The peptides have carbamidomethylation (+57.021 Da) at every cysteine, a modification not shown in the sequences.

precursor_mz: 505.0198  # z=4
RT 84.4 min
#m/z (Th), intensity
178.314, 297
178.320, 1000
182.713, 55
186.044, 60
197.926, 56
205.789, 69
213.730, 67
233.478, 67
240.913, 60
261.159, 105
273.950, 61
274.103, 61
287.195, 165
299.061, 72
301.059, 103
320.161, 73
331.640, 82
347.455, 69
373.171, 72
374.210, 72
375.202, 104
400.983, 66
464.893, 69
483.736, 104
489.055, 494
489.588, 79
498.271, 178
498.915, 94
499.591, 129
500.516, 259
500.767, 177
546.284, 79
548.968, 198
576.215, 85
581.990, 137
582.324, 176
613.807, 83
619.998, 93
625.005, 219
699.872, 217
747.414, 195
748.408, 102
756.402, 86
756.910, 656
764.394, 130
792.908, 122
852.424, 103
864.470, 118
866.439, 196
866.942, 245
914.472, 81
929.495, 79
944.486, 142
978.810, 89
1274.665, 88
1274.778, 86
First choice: GSEVVGM[Oxidation]IHTLLGAEGFRK
Probability: 0.50
Could also be: GSEVVGM[Oxidation]LHTLLGAEGFRK (prob. 0.50)
The sequence fits with Ile and with Leu.
Neutral mass: 2016.050 Da
Peak labels, assuming the first: 274.103 b3 | 287.195 z2 | 373.171 b4 | 500.516 prec-H2O^4 | 500.767 prec-H2O^4 isotope | 546.284 c6 | 548.968 y15^3 | 581.990 y16^3 | 582.324 y16^3 isotope | 625.005 y17^3 | 699.872 c14^2 | 792.908 c16^2 | 864.470 z16^2 | 866.439 c17^2 | 866.942 c17^2 isotope | 944.486 c18^2

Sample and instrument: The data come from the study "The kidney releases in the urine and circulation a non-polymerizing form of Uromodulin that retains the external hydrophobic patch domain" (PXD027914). The sample: organism: Homo sapiens; method: Orbitrap Fusion Lumos, trypsin digest, EThcD. Peptides were produced with trypsin as the protease. How were the ions fragmented? By EThcD.